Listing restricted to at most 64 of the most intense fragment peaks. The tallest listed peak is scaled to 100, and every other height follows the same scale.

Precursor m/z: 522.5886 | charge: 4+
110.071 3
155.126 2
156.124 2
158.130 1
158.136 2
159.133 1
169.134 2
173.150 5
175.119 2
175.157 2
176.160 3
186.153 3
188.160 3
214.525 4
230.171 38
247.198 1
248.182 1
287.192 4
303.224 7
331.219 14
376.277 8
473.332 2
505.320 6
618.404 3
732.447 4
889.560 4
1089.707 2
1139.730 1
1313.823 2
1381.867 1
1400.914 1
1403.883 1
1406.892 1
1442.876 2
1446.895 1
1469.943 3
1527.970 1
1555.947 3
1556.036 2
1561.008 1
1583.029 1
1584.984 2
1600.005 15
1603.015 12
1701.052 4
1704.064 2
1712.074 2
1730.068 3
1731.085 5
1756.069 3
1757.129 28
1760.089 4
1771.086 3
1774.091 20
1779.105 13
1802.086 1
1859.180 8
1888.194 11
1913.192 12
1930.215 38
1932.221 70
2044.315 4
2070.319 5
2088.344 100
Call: [TMT6plex]-TPVNK[TMT6plex]K[TMT6plex]NIEK[TMT6plex] (very strong, 99%)
Calculated monoisotopic mass: 2086.3285 Da
Mass error: -1.6 ppm
Intensity explained: 23%
Species: Homo sapiens
Peaks accounted for: 376.277 y1, 505.320 y2, 618.404 y3, 732.447 y4, 1089.707 y5, 1561.008 y7, 1757.129 y9, 331.219 b1, 1469.943 b7, 1583.029 b8, 1712.074 b9, 303.224 a1, 230.171 tag ion

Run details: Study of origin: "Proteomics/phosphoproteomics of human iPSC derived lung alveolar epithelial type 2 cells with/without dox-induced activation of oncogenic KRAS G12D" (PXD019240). Species sampled: Homo sapiens. Conditions of this sample: strain: iPSC line with NKX2-1 GFP and SFTPC tdTomato reporters; material: iPSC-derived alveolar epithelial type 2 cells; genotype: doxycycline-inducible KRAS G12D in AAVS1; extract: whole proteome; tmt mix: doxycycline vs vehicle. Protease used: trypsin. Instrument of acquisition: Q Exactive HF-X. These are deconvoluted peaks, so an ion of higher charge, the precursor included, can appear at its 1+ m/z.